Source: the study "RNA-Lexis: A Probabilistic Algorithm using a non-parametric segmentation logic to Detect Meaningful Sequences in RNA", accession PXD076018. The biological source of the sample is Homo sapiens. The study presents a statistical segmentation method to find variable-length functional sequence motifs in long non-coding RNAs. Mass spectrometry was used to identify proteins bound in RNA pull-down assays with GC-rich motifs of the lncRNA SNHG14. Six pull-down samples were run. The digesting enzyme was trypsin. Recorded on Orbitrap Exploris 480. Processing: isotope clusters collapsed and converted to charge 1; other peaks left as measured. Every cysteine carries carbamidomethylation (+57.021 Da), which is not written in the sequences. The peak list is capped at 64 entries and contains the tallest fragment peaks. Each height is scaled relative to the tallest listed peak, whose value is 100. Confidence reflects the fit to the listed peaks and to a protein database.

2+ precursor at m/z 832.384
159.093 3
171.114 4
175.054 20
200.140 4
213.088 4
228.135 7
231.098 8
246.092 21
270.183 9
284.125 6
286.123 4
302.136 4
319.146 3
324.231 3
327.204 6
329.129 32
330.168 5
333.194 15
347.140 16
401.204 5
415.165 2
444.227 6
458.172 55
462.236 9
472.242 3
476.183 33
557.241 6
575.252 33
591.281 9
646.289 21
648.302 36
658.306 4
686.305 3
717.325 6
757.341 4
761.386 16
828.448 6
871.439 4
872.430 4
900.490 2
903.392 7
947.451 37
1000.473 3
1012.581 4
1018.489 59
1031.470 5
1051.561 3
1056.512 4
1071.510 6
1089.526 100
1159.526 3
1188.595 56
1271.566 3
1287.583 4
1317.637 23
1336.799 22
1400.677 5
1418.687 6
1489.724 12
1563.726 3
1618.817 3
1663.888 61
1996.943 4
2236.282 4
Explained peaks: 159.093 [imm(W)] | 171.114 [int(VA)] | 175.054 [b1] | 213.088 [int(TE-H2O)] | 231.098 [int(TE)] | 246.092 [b2] | 284.125 [int(ATE-H2O)] | 302.136 [int(ATE)] | 319.146 [a3] | 329.129 [b3-H2O] | 330.168 [int(TEV)] | 333.194 [y2] | 347.140 [b3] | 401.204 [int(ATEV)] | 444.227 [y3-H2O] | 458.172 [b4-H2O] | 462.236 [y3] | 476.183 [b4] | 557.241 [b5-H2O] | 575.252 [b5] | 591.281 [y4] | 646.289 [b6] | 648.302 [y5] | 717.325 [b7] | 761.386 [y6] | 903.392 [b9] | 947.451 [y8] | 1000.473 [y9-H2O] | 1018.489 [y9] | 1071.510 [y10-H2O] | 1089.526 [y10] | 1188.595 [y11] | 1317.637 [y12] | 1400.677 [y13-H2O] | 1418.687 [y13] | 1489.724 [y14]
Best match: (+43.01)-MATEVAADALGEEWK - leaning, 80%